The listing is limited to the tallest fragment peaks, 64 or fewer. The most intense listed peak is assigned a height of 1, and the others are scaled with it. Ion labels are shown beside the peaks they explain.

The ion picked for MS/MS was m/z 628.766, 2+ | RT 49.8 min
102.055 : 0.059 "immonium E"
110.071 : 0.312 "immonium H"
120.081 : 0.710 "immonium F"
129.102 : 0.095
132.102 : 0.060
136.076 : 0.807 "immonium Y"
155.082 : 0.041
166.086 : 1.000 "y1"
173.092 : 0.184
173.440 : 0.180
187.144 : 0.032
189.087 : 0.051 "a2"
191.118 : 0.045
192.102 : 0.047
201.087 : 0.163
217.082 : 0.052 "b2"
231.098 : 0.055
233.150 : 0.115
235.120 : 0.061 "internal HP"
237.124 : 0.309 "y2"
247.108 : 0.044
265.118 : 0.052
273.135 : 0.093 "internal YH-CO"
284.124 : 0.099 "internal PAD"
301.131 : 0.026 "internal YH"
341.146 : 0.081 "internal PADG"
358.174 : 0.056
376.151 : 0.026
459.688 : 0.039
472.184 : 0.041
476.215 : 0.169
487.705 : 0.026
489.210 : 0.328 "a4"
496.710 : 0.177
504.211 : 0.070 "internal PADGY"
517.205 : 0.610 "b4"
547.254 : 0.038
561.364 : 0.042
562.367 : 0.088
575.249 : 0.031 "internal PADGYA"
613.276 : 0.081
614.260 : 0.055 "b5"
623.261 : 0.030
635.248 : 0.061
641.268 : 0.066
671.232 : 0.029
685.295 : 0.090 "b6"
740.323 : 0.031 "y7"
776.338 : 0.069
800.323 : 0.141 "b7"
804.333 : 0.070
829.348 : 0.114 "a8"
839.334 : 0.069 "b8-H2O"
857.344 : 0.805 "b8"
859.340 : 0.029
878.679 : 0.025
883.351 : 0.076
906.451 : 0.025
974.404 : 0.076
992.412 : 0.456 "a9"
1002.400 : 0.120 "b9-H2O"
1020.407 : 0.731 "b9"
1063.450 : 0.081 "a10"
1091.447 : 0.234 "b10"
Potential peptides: {"SEYHPADGYAF": 0.99}
Mods: none | Formula: C58H73N13O19 | Theoretical neutral mass: 1255.5146 Da | Bond coverage: 8 of 10 | Observed mass: 1255.517 Da

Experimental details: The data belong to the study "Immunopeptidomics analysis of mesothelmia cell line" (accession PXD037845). Organism: Homo sapiens. The peptides went into the measurement without being digested by a protease. The instrument was Orbitrap Fusion.